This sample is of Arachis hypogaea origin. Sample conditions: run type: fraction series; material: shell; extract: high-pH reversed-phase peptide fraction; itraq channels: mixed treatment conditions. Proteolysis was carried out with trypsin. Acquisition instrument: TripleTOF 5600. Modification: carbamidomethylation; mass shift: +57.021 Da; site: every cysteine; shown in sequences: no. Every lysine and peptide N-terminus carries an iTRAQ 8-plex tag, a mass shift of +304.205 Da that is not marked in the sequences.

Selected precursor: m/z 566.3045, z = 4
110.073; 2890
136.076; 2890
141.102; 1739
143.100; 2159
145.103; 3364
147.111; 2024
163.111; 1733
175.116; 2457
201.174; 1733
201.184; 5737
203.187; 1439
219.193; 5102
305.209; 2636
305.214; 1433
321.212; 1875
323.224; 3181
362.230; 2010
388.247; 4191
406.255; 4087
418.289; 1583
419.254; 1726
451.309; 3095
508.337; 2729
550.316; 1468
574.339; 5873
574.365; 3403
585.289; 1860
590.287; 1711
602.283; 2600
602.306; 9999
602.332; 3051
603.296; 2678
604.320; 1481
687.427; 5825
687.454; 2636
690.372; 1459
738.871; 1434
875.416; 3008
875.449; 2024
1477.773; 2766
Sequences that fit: {"TPALVPDDKDPGWSR": 0.99}
Mods: only the fixed ones | Chemical formula: C87[13C]14H160N26[15N]2O30 | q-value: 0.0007 | Observed mass: 2261.189 Da
Fragment annotation: 602.306 = y5, 574.339 = b3, 687.427 = b4, 406.255 = b1, 305.209 = cleaved tag, 175.116 = y1, 585.289 = y5-NH3, 690.372 = y9++, 738.871 = y10++